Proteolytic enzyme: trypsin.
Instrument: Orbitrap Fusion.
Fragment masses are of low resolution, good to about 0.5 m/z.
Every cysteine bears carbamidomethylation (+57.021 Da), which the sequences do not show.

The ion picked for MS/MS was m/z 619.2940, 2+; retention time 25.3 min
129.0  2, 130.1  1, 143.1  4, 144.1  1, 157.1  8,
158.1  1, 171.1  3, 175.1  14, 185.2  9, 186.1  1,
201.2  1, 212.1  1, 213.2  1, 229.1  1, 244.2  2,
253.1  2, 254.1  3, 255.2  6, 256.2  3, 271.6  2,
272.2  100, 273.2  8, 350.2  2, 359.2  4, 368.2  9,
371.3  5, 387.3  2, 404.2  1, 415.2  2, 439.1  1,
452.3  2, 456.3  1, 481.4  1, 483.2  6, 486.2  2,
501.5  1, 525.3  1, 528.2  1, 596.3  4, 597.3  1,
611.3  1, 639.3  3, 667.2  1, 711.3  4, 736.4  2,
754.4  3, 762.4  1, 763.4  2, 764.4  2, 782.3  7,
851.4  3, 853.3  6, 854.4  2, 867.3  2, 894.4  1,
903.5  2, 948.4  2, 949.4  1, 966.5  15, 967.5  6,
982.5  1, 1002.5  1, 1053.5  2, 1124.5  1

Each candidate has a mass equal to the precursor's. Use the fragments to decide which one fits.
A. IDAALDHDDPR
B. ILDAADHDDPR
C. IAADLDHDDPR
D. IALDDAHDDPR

IAADLDHDDPR, labeled C. Matched b and y ions by option: 12 for A, 9 for B, 15 for C and 11 for D.

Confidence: secure
Peak identities: 175.1 [y_1], 185.2 [b_2], 254.1 [y_2-H2O], 255.2 [y_2-NH3], 256.2 [b_3], 272.2 [y_2], 371.3 [b_4], 387.3 [y_3], 639.3 [y_5], 754.4 [y_6], 851.4 [b_8], 948.4 [b_9-H2O], 949.4 [b_9-H2O 13C], 966.5 [b_9], 967.5 [b_9 13C], 1053.5 [y_9]